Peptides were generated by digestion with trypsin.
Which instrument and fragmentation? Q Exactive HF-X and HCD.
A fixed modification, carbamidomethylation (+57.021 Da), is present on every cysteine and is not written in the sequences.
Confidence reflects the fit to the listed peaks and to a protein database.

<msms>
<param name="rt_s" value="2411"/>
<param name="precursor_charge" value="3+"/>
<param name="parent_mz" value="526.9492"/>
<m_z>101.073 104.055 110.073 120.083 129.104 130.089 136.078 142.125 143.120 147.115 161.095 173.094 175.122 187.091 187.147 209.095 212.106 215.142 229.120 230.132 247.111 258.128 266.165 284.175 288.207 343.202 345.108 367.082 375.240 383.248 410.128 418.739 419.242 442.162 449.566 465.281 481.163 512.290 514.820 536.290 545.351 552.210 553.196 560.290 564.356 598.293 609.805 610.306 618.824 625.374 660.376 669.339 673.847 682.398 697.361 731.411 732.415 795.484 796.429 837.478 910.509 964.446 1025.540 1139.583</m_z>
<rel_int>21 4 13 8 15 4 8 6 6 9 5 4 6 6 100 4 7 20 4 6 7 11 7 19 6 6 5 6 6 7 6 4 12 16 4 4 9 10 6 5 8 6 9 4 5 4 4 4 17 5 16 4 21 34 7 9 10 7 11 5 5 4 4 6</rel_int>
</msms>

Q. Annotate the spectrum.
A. 101.073 imm. Q, 110.073 imm. H, 129.104 y1-H2O+, 130.089 y1-NH3+, 147.115 y1+, 187.147 a2+, 212.106 int(PN), 215.142 b2+, 229.120 int(DI), 266.165 y2-H2O+, 284.175 y2+, 343.202 b3+, 345.108 int(NDD), 383.248 y3+, 442.162 int(PNDD), 512.290 y4+, 536.290 b5-H2O+, 610.306 y11-NH3++, 618.824 y11++, 625.374 y5+, 673.847 y12-H2O++, 682.398 y6+, 795.484 y7+, 910.509 y8+, 1025.540 y9+, 1139.583 y10+

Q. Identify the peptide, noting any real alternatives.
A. TIQPNDDIGLEVHK - almost certain, 99%

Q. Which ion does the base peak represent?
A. m/z: 187.147 | Ion: a2+ | Description: the first 2 residues (TI), charge 1+, minus CO

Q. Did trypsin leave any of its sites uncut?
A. Zero.